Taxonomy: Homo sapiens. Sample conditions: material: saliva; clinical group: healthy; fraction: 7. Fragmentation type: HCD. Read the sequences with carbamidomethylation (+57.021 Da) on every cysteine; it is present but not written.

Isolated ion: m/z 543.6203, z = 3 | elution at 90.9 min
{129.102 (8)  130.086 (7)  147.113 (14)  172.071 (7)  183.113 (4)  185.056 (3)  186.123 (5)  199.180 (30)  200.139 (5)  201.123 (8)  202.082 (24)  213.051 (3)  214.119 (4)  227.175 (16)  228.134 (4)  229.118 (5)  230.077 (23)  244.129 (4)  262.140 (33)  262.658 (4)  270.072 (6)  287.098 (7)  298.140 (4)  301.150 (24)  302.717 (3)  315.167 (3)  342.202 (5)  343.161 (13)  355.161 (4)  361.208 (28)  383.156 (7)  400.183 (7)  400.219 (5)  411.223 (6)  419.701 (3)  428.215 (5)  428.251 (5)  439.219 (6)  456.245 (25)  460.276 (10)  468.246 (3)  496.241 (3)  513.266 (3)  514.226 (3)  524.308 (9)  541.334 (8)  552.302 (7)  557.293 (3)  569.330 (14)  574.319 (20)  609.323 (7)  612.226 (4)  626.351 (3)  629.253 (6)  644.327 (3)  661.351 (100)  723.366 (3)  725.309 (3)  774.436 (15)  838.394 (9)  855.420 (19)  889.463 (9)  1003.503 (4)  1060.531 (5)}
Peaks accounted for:
* 661.351 = y6
* 262.140 = y2
* 199.180 = a2
* 361.208 = y3
* 456.245 = b4
* 202.082 = internal SN
* 301.150 = internal SNV
* 230.077 = internal DN
* 574.319 = y5
* 855.420 = b8
* 227.175 = b2
* 774.436 = y7
* 569.330 = b5
* 147.113 = y1
* 343.161 = internal LDN
* 460.276 = y4
* 889.463 = y8
* 838.394 = b8-NH3
* 201.123 = internal LS
* 129.102 = y1-H2O
* 541.334 = a5
* 287.098 = internal GND
* 400.183 = internal DNLG
* 609.323 = b6-NH3
* 172.071 = internal GN
* 552.302 = b5-NH3
* 130.086 = y1-NH3
* 439.219 = b4-NH3
* 1060.531 = y10
* 186.123 = internal NV-CO
* 342.202 = b3
* 400.219 = internal SNVV
* 229.118 = internal LD
* 428.215 = internal NVVD
* 428.251 = a4
* 200.139 = internal NL-CO
* 1003.503 = y9
* 183.113 = internal LS-H2O
* 228.134 = internal NL
* 214.119 = internal NV
* 244.129 = y2-H2O
* 644.327 = y12²⁺
* 557.293 = y5-NH3
* 626.351 = b6
* 723.366 = b7-NH3
* 315.167 = internal LSN
Peptide: LLDNLGNDLSNVVDK, 99%
Elemental formula: C69H117N19O26
Calculated monoisotopic mass: 1627.8417 Da
Protein's organism: Homo sapiens